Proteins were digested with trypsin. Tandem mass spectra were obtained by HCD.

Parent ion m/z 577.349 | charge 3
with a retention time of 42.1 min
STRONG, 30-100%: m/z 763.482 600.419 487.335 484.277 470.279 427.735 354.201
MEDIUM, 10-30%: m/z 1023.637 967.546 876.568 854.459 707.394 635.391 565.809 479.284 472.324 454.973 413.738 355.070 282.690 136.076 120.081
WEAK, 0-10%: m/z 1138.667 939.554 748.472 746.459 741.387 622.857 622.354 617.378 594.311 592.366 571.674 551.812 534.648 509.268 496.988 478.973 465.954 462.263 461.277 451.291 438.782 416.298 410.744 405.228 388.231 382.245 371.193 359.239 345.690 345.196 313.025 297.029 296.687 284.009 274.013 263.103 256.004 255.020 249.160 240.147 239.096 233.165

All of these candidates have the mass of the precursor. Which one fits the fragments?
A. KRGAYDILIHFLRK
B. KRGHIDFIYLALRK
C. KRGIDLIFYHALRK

B.

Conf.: 99%
Assignments: 416.298 = y3, 487.335 = y4, 600.419 = y5, 763.482 = y6, 382.245 = y6²⁺, 876.568 = y7, 438.782 = y7²⁺, 1023.637 = y8, 1138.667 = y9, 534.648 = y13³⁺, 479.284 = b4, 240.147 = b4²⁺, 592.366 = b5, 296.687 = b5²⁺, 707.394 = b6, 354.201 = b6²⁺, 854.459 = b7, 427.735 = b7²⁺, 967.546 = b8, 484.277 = b8²⁺, 565.809 = b9²⁺, 622.354 = b10²⁺, 746.459 = y6-NH3, 461.277 = b4-H2O, 345.196 = b6-H2O²⁺, 345.690 = b6-NH3²⁺, 451.291 = a4, 939.554 = a8, 571.674 = p-NH3³⁺, 263.103 = int(DF), 120.081 = F immonium, 136.076 = Y immonium, 622.857 = b10²⁺+i